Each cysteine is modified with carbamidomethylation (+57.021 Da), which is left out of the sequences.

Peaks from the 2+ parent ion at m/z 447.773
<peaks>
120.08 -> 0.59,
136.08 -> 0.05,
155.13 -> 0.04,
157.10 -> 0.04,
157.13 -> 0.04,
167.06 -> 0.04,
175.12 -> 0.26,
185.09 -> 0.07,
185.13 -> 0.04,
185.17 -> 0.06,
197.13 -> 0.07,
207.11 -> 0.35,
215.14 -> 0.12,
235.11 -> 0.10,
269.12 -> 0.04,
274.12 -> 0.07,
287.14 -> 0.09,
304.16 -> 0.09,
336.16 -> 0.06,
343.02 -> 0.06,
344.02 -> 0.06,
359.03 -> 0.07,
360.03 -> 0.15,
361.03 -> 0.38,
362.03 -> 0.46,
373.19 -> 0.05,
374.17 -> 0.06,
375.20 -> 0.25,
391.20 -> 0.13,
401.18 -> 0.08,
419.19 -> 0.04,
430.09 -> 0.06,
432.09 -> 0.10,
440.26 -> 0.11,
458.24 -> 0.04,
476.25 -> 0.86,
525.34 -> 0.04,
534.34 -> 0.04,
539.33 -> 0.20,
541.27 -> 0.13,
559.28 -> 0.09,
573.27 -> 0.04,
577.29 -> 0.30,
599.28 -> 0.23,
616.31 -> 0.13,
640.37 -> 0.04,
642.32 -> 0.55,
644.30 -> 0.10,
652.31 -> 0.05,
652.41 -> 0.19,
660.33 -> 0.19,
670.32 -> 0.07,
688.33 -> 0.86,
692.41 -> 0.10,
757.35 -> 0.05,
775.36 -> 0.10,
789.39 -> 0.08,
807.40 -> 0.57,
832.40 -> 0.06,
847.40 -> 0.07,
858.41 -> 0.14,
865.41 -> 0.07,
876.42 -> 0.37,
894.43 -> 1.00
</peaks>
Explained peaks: 155.13 = y_1, 440.26 = y_4, 539.33 = y_5, 652.41 = y_6, 215.14 = a_2
Shortlist:
#1 EIIVDAVK[+8.0142] 50%
#2 none of these 50%
Neutral mass: 893.531 Da

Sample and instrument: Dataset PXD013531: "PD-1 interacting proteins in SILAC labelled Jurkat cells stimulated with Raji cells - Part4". The material is from Homo sapiens. Sample details: strain: Jurkat T cells with heavy-labelled Raji B cells; material: PD-1-OST affinity-purified complexes from cell lysate; extract: Strep-Tactin affinity purification. Digestion was done with trypsin. Source instrument: Orbitrap Fusion Lumos. The peak lists were processed by MaxQuant, which moves fragments of known charge to their 1+ m/z.